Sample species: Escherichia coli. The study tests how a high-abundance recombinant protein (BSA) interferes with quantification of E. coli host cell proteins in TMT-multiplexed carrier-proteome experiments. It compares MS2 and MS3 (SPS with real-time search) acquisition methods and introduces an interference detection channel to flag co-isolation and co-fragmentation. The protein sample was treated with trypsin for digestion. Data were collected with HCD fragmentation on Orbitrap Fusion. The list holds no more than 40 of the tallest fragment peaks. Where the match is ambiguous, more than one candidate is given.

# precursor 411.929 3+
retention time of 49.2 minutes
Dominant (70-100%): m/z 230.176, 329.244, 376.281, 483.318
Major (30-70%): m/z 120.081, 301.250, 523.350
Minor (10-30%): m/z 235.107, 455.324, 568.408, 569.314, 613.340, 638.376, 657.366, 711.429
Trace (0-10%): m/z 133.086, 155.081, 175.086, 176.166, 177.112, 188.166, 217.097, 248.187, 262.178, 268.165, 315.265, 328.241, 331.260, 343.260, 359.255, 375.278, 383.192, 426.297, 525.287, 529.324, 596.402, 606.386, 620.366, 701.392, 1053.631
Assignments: y_1 (376.281), y_2 (523.350), y_2 2+ (262.178), y_3 (638.376), b_1 (329.244), b_2 (426.297), b_3 (483.318), b_4 (596.402), b_5 (711.429), y_1-NH3 (359.255), y_3-H2O (620.366), a_1 (301.250), a_3 (455.324), a_4 (568.408), imm F (120.081)
First choice: (tmt)-VPGLDFK(tmt)
How sure: 0.98
Close rivals: none
Modified residues: a TMT 6/10/11-plex tag on the N-terminus and a TMT 6/10/11-plex tag on K7
Chemical formula: C53[13C]8H98N10[15N]2O14
Theoretical neutral mass: 1232.7535 Da
Explained intensity: 68%
Backbone bonds with an ion: 6 of 6
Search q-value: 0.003
Protein: Bifunctional purine biosynthesis protein PurH (purH, Q8X611)
Species: Escherichia coli
Measured neutral mass: 1232.765 Da
Residues whose order the peaks leave open: none